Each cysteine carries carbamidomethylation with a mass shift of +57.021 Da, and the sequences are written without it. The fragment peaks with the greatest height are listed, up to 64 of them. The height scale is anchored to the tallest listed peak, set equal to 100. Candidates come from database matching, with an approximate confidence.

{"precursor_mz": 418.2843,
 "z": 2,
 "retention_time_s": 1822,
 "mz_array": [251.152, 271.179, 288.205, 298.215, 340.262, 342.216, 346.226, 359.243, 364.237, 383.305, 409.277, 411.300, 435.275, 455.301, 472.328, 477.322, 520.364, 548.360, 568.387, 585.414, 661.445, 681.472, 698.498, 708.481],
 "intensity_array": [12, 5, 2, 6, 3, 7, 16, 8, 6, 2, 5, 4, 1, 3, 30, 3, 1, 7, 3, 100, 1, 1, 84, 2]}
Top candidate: HLLLAIR
Probability: 0.98
Elemental formula: C39H70N12O8; Calculated mass: 834.5440 Da; Error: +12.1 ppm; Cleavages seen: 6 of 6; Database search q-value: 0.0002; Neutral mass: 834.554 Da; Order taken from the database: none
Peak assignments:
b2	251.152
y2-NH3	271.179
y2	288.205
internal LLA	298.215
internal LLL	340.262
y3-NH3	342.216
b3-H2O	346.226
y3	359.243
b3	364.237
precursor-H2O(2+)	409.277
internal LLLA	411.300
y4-NH3	455.301
y4	472.328
b4	477.322
a5	520.364
b5	548.360
y5-NH3	568.387
y5	585.414
b6	661.445
y6-NH3	681.472
y6	698.498

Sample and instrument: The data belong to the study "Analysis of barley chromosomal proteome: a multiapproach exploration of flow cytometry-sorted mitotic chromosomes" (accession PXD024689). Species sampled: Hordeum vulgare. The study characterises the proteome of barley mitotic metaphase chromosomes purified by flow cytometric sorting, testing several nuclease-assisted protein extraction and peptide fractionation protocols. Enrichment of chromosomal proteins was assessed against the original root-tip homogenate and the chromosome-depleted fraction. Recorded for this sample: strain: Morex. Proteolysis: trypsin. The instrument used was maXis.